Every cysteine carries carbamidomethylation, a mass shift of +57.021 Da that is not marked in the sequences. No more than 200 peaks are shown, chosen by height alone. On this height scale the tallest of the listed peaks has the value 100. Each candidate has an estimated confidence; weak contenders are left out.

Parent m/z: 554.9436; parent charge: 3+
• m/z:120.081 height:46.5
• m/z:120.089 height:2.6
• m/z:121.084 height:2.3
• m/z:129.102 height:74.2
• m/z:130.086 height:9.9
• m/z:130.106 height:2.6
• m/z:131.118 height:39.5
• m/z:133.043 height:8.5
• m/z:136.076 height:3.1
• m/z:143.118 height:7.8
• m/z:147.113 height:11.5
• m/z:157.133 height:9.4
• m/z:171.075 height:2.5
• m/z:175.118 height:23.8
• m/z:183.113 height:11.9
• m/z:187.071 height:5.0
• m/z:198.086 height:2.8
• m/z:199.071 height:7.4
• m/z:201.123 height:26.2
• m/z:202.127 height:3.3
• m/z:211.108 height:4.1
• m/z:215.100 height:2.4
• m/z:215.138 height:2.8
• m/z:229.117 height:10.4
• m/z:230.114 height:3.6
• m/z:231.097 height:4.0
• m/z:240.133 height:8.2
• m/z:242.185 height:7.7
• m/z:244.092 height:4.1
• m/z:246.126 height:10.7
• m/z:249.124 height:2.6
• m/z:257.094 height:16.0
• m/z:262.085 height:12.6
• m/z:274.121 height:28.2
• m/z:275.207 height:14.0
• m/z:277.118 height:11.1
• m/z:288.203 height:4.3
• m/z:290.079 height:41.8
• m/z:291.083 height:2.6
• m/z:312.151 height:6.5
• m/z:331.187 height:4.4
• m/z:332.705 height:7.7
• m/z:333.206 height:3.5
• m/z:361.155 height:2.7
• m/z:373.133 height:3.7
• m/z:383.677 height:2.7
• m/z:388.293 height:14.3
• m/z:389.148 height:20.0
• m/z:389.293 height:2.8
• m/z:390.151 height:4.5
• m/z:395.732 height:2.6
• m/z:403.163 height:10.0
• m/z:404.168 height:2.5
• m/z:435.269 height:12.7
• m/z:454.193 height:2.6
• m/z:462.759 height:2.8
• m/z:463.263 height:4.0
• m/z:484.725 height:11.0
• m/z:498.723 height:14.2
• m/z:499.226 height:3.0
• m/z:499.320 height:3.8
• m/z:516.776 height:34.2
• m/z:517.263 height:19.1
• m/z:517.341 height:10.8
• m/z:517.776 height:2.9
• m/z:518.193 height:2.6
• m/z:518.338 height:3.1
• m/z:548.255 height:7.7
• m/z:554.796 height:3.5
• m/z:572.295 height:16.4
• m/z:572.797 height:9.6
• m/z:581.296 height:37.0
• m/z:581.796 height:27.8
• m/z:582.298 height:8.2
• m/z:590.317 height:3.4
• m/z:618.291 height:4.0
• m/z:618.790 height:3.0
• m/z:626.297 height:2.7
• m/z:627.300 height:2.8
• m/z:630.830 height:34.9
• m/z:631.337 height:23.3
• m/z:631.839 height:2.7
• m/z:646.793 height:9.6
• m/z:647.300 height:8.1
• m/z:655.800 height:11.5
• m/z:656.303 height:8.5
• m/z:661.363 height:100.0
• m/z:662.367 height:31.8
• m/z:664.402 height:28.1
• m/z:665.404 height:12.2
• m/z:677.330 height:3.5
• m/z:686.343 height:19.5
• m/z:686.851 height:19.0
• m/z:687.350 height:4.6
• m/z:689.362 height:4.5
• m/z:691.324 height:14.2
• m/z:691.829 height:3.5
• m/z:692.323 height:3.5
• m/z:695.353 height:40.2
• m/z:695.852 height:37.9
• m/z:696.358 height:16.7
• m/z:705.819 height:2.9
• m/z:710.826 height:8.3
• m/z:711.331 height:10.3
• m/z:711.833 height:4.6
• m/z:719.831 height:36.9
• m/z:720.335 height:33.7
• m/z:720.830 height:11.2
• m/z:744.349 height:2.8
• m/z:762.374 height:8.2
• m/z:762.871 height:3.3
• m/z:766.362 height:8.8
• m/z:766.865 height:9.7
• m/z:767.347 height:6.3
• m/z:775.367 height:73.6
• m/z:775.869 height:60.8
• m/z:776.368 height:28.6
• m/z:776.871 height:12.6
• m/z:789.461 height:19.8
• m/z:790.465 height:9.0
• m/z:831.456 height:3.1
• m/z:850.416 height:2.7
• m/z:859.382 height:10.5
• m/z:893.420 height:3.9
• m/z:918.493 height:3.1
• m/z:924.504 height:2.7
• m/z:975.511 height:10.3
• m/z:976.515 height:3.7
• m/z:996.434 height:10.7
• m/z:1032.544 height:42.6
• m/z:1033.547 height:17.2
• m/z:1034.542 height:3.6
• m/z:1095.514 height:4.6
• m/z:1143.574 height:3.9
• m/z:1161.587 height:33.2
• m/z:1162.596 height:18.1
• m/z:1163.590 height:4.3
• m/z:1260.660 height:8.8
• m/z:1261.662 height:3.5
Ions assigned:
mz,ion
120.081,immonium F
121.084,immonium F 13C
133.043,immonium C(cam)
175.118,y1
187.071,int(EG)
201.123,int(EV-CO)
202.127,int(EV-CO) 13C
211.108,int(EV-H2O)
229.117,int(EV)
244.092,int(EGG)
246.126,a2
249.124,int(EF-CO)
262.085,int(CE-CO)
274.121,b2
277.118,int(EF)
288.203,y2
290.079,int(CE)
291.083,int(CE) 13C
331.187,y5^2+
373.133,int(EGGE)
389.148,int(CEV)
390.151,int(CEV) 13C
403.163,b3
404.168,b3 13C
435.269,y3
516.776,y9^2+
518.193,int(CEVE)
572.295,y10-H2O^2+
572.797,y10-H2O^2+ 13C
581.296,y10^2+
581.796,y10^2+ 13C
582.298,y10^2+ 13C2
630.830,y11^2+
631.337,y11^2+ 13C
631.839,y11^2+ 13C2
661.363,y5
662.367,y5 13C
686.343,y12-H2O^2+
686.851,y12-H2O^2+ 13C
687.350,y12-H2O^2+ 13C2
695.353,y12^2+
695.852,y12^2+ 13C
696.358,y12^2+ 13C2
766.362,y13-H2O^2+
766.865,y13-H2O^2+ 13C
775.367,y13^2+
775.869,y13^2+ 13C
776.368,y13^2+ 13C2
776.871,y13^2+ 13C3
789.461,y6
790.465,y6 13C
918.493,y7
1032.544,y9
1033.547,y9 13C
1034.542,y9 13C2
1143.574,y10-H2O
1161.587,y10
1162.596,y10 13C
1163.590,y10 13C2
1260.660,y11
1261.662,y11 13C
Candidates, best first:
  ICEVEGGEKPEFLR | 0.99
Modifications: only the fixed ones | Formula: C72H115N19O24S | Theoretical neutral mass: 1661.8083 Da | Explained intensity: 63% | Cleavages seen: 11 of 13

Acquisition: The sample was taken from Nasonia vitripennis. The enzyme used for digestion was trypsin. Instrument | Q Exactive HF.